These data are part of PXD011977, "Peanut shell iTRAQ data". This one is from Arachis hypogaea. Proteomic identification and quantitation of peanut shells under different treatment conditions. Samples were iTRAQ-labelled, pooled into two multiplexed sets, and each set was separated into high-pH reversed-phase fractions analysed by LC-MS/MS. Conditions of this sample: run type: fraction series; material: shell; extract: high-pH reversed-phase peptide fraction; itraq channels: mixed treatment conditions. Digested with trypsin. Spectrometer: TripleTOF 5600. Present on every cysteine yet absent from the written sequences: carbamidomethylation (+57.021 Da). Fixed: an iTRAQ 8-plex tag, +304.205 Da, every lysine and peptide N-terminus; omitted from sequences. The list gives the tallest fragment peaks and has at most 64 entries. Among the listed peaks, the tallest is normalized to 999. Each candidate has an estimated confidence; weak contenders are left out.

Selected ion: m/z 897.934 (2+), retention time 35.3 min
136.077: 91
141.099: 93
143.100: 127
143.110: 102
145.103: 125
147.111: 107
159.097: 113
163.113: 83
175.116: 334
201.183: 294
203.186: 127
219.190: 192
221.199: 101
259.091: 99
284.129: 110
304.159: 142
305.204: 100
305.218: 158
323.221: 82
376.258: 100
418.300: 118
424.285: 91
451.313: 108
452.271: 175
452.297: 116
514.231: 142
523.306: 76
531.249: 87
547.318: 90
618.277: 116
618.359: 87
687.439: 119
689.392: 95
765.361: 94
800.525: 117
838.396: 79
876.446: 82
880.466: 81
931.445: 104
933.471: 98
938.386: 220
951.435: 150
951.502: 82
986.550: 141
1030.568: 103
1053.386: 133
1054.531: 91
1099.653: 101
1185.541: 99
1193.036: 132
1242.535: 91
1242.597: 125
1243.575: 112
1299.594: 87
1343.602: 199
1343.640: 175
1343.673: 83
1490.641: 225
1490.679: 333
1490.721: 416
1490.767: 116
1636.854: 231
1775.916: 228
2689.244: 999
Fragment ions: 175.116: y1, 424.285: a1, 452.271: b1, 514.231: y5-NH3, 531.249: y5, 618.277: y6, 765.361: y7, 931.445: b6, 933.471: y9-H2O, 951.435: y9, 1030.568: b7, 1185.541: y11, 1242.597: y12, 1343.640: y13, 1343.673: b10-H2O
Ranked matches:
- FTGSFSVFSPSGDR | 0.99
Monoisotopic mass: 1793.8891 Da
Bond coverage: 9 of 13
Precursor neutral mass: 1793.853 Da